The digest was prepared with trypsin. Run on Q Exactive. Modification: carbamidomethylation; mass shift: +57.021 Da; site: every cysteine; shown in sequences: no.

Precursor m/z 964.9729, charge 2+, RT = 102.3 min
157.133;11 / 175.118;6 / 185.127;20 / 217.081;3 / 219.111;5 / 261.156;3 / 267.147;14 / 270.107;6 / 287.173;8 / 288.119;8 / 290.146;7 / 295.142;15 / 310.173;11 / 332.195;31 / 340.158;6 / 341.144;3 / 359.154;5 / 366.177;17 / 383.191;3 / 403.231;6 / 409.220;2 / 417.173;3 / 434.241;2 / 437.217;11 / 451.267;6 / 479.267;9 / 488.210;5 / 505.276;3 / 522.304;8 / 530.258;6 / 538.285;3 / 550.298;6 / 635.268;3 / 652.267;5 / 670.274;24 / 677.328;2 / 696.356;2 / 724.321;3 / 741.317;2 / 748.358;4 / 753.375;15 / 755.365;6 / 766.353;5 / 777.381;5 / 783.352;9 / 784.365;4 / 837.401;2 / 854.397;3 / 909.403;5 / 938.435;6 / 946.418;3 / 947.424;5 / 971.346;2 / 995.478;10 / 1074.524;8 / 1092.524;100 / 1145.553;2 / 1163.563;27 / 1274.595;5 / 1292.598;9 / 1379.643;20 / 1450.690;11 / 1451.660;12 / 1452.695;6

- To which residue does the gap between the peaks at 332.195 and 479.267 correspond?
  Peak-to-peak difference 147.072; matches phenylalanine (F), residue mass 147.068.

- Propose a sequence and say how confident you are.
    AIFFASEAPGGQGGTDIYK - very high, 99%

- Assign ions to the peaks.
  1092.524  y11
332.195  b3
1163.563  y12
185.127  b2
1379.643  y14
366.177  FFA internal
295.142  FF internal
753.375  y7
267.147  FF-CO internal
157.133  a2
310.173  y2
1450.690  y15
995.478  y10
1292.598  y13
479.267  b4
1074.524  y11-H2O
522.304  a5
288.119  ASE internal
270.107  ASE-H2O internal
340.158  PGGQ internal
550.298  b5
451.267  a4
359.154  ASEA internal
219.111  FA internal
1274.595  y13-H2O
748.358  b7-H2O
261.156  IF internal
538.285  y4
217.081  SE internal
696.356  y6
1145.553  y12-H2O
837.401  b8

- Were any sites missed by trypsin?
  None.